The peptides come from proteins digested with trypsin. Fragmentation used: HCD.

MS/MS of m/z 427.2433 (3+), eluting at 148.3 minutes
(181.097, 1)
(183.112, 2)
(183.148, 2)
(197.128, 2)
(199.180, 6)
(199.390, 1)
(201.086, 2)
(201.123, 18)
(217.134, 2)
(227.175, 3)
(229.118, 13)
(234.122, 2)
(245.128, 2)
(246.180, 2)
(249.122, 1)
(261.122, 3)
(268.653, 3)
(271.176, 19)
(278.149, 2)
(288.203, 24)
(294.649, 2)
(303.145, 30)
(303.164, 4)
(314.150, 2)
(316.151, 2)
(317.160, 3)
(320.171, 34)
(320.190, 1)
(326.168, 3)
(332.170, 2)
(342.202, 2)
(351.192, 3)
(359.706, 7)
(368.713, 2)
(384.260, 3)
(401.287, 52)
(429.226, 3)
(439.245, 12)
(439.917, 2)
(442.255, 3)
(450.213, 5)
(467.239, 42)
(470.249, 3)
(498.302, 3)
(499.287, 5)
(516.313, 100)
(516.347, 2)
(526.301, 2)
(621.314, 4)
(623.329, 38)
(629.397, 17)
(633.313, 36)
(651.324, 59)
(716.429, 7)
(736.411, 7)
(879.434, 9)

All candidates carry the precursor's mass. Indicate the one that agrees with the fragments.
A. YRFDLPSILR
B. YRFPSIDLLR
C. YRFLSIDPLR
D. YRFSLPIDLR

Option B, YRFPSIDLLR. b and y ions matched: 6 for A, 11 for B, 4 for C and 6 for D.

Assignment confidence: near certain
Assignments: y4 516.313 | b5 651.324 | y3 401.287 | b3 467.239 | a5 623.329 | b5-H2O 633.313 | b2 320.171 | b2-NH3 303.145 | y2 288.203 | y2-NH3 271.176 | internal-SI 201.123 | y5 629.397 | internal-ID 229.118 | a3 439.245 | b7 879.434 | y6 716.429 | internal-LL-CO 199.180 | b3-NH3 450.213 | y4-NH3 499.287 | b5²⁺ 326.168 | y3-NH3 384.260 | internal-LL 227.175 | b5-H2O²⁺ 317.160 | y4-H2O 498.302 | internal-FP-CO 217.134 | internal-SI-H2O 183.112 | internal-IDL 342.202 | internal-SID 316.151 | internal-FP 245.128 | b3²⁺ 234.122